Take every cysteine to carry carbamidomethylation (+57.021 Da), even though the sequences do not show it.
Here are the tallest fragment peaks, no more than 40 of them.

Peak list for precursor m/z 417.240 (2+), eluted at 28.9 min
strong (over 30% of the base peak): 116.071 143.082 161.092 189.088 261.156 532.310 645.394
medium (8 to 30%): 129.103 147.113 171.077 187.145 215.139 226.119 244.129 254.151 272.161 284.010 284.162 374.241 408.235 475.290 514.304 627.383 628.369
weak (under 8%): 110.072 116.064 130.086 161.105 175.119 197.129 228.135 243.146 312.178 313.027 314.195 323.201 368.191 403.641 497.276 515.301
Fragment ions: 129.103: y1-H2O, 130.086: y1-NH3, 147.113: y1, 161.092: a2, 171.077: b2-H2O, 187.145: int TL-CO, 189.088: b2, 197.129: int TL-H2O, 215.139: int TL, 228.135: int LN, 243.146: y2-H2O, 244.129: y2-NH3, 254.151: int TLG-H2O, 261.156: y2, 272.161: int TLG, 284.162: b3-H2O, 314.195: y6-H2O++, 323.201: y6++, 374.241: y3, 408.235: prec-H2O++, 475.290: y4, 514.304: y5-H2O, 532.310: y5, 627.383: y6-H2O, 628.369: y6-NH3, 645.394: y6
First choice: STLGTLNK [high]
Mods: none | Elemental formula: C35H64N10O13 | Calculated mass: 832.4654 Da | Source protein: ATPase PAAT (PAAT, Q9H8K7) | Organism: Homo sapiens | Precursor neutral mass: 832.465 Da | Order taken from the database: S1-T2

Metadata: This one is from Homo sapiens. Fragmented using HCD.